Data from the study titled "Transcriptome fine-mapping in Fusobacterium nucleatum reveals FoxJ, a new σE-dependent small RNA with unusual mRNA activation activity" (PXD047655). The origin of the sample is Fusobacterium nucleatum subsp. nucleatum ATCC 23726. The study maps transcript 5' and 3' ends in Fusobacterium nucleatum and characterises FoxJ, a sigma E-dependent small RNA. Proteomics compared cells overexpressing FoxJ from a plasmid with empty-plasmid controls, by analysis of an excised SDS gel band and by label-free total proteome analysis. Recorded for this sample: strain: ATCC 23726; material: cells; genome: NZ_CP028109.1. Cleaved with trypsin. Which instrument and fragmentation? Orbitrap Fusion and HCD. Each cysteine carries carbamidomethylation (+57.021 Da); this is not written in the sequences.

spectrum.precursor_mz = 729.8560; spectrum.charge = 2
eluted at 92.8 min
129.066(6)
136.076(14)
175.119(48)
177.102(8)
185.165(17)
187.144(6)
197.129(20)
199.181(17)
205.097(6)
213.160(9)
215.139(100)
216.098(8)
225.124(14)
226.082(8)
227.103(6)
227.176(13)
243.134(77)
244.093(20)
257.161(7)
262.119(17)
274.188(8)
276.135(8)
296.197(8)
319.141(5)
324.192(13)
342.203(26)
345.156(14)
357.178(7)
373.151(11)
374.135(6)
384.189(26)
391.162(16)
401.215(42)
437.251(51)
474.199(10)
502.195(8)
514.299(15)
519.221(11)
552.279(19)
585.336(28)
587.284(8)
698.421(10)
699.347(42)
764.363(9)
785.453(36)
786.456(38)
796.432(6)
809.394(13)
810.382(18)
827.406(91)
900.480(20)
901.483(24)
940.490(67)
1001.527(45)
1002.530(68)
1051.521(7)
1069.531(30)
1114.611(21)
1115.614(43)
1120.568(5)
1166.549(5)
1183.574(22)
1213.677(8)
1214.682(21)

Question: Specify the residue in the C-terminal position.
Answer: The residue is arginine (R).

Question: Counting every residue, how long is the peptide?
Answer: It has 12 residues.

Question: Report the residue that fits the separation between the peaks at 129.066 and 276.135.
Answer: A difference of 147.069 is observed; it matches phenylalanine (F), residue mass 147.068.

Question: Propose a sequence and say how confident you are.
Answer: {"AGFNEIQFDYVR": "99%"}

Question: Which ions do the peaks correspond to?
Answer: b2 = 129.07, imm. Y = 136.08, y1 = 175.12, y2-NH3 = 257.16, y2 = 274.19, b3 = 276.14, int(GFN) = 319.14, int(NEI) = 357.18, b4-NH3 = 373.15, int(FNE) = 391.16, y3 = 437.25, b5-NH3 = 502.20, b5 = 519.22, y4 = 552.28, y5 = 699.35, y6-H2O = 809.39, y6-NH3 = 810.38, y6 = 827.41, y7 = 940.49, y8-H2O = 1051.52, y8 = 1069.53, y9-NH3 = 1166.55, y9 = 1183.57

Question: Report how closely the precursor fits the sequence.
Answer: Calculated m/z: 729.8542; error: +2.4 ppm.